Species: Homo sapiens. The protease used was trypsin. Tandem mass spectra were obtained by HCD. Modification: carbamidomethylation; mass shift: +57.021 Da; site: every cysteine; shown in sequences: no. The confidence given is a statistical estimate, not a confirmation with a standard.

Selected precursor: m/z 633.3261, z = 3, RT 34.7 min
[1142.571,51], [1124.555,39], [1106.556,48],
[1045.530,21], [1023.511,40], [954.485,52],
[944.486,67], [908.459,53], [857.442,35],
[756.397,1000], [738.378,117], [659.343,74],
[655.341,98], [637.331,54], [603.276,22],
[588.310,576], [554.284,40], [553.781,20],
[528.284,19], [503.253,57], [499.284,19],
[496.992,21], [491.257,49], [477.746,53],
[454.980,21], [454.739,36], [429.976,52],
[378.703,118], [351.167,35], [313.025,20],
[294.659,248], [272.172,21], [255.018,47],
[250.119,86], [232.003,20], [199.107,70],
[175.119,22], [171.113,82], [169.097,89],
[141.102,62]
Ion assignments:
- 175.12: y1 +R
- 491.26: y5
- 588.31: y6 +P
- 294.66: y6++
- 659.34: y7 +A
- 378.70: y8++ +P
- 857.44: y9 +T
- 944.49: y10 +S
- 1045.53: y11 +T
- 199.11: b2 +TP
- 655.34: b7
- 756.40: b8 +T
- 954.49: b10 +PT
- 1142.57: b12 +ST
- 637.33: b7-H2O
- 738.38: b8-H2O
- 1023.51: b11-H2O
- 1124.56: b12-H2O
- 171.11: a2
- 141.10: int PA-CO
- 169.10: int PA
Shortlist:
#1 TPASGLQTPTSTPAPGSATR [99%]
Formula: C79H132N24O30; Intensity explained: 81%; Protein: Splicing factor ESS-2 homolog (ESS2, Q96DF8); Position in protein: 430-449; Measured neutral mass: 1896.956 Da